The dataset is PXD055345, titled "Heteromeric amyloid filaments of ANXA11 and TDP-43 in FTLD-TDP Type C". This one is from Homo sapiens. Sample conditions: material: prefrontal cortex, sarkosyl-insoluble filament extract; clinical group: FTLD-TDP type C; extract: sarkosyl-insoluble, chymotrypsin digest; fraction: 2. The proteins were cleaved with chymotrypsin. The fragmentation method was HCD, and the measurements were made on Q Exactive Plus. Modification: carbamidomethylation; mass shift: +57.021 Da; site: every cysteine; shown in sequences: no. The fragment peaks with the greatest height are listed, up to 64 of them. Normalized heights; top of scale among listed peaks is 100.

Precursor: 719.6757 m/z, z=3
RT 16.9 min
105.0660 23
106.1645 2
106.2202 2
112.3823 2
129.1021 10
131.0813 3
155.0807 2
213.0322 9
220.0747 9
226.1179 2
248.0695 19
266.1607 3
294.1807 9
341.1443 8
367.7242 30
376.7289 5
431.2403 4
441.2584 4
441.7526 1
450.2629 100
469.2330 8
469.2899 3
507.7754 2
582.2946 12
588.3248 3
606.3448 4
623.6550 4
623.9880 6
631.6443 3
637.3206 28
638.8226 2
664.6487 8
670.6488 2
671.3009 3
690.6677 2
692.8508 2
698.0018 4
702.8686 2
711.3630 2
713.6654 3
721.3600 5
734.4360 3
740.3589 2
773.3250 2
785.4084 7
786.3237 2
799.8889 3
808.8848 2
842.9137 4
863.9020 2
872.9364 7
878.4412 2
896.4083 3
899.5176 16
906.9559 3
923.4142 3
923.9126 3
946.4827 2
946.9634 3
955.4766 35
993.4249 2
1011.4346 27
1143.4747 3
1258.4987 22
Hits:
#1 SCPGADKGPASDDPRSKHKF: 0.99
Mass error: -0.8 ppm
Bonds covered: 12 of 19
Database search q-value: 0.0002
From protein: Protein kinase C beta type (PRKCB, P05771)
Organism: Homo sapiens
Precursor neutral mass: 2156.005 Da
Peak labels: internal PG (155.0807), a2 (220.0747), internal PGA (226.1179), b2 (248.0695), internal KH (266.1607), y2 (294.1807), internal PGAD (341.1443), y3 (431.2403), y7-H2O^2 (441.2584), y7-NH3^2 (441.7526), y7^2 (450.2629), internal PRSK (469.2899), y8^2 (507.7754), internal PRSKH (606.3448), y18^3 (637.3206), y19^3 (690.6677), y12^2 (692.8508), p-H2O^3 (713.6654), y13^2 (721.3600), internal PRSKHK (734.4360), b8 (773.3250), y14^2 (785.4084), y15^2 (842.9137), b17^2 (863.9020), y16^2 (878.4412), y7 (899.5176), y17^2 (906.9559), b10-H2O (923.4142), b18-NH3^2 (923.9126), y18-H2O^2 (946.4827), y18-NH3^2 (946.9634), y18^2 (955.4766), b12 (1143.4747), b13 (1258.4987)